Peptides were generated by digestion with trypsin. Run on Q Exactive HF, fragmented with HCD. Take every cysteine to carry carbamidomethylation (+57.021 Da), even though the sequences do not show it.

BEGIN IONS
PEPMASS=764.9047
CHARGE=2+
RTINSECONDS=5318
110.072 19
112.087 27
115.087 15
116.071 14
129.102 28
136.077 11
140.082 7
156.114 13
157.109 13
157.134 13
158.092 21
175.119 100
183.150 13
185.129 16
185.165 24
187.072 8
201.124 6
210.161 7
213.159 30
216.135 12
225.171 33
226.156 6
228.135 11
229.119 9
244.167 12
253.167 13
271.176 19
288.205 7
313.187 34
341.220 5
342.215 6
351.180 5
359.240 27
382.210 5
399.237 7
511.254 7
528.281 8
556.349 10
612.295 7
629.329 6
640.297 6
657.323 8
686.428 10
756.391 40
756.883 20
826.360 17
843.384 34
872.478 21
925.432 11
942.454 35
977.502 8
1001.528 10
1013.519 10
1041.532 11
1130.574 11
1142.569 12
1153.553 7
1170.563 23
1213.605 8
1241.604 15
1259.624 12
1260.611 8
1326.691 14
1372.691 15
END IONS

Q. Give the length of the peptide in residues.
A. The peptide is 13 residues long.

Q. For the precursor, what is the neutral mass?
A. Take the m/z, subtract 1.00728, multiply what remains by 2, and you get 1527.795 Da.

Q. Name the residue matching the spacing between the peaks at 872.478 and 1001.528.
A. The difference is 129.050, which corresponds to glutamate (E), residue mass 129.043.

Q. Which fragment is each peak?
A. 175.119 -> y1+ | 288.205 -> y2+ | 359.240 -> y3+ | 686.428 -> y6+ | 872.478 -> y8+ | 1001.528 -> y9+ | 1130.574 -> y10+ | 1259.624 -> y11+ | 1372.691 -> y12+ | 399.237 -> b3+ | 528.281 -> b4+ | 657.323 -> b5+ | 843.384 -> b7+ | 942.454 -> b8+ | 1041.532 -> b9+ | 1170.563 -> b10+ | 1241.604 -> b11+ | 157.109 -> y1-H2O+ | 158.092 -> y1-NH3+ | 271.176 -> y2-NH3+ | 342.215 -> y3-NH3+ | 253.167 -> b2-NH3+ | 382.210 -> b3-NH3+ | 511.254 -> b4-NH3+ | 640.297 -> b5-NH3+ | 826.360 -> b7-NH3+ | 925.432 -> b8-NH3+ | 1153.553 -> b10-NH3+ | 612.295 -> b11-H2O++ | 629.329 -> a5+ | 1142.569 -> a10+ | 1213.605 -> a11+ | 756.391 -> precursor-NH3++ | 157.134 -> int AL-CO | 185.129 -> int AL | 187.072 -> int EG | 201.124 -> int EV-CO | 229.119 -> int EV | 112.087 -> immonium R-NH3

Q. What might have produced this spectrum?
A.
- RLEEEGEVVEALR (0.99)

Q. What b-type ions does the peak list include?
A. b3, b4, b5, b7, b8, b9, b10 and b11.

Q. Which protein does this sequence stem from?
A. Flagellar associated protein (CHLRE_05g245701v5, A0A2K3DS96), residues 771 to 783.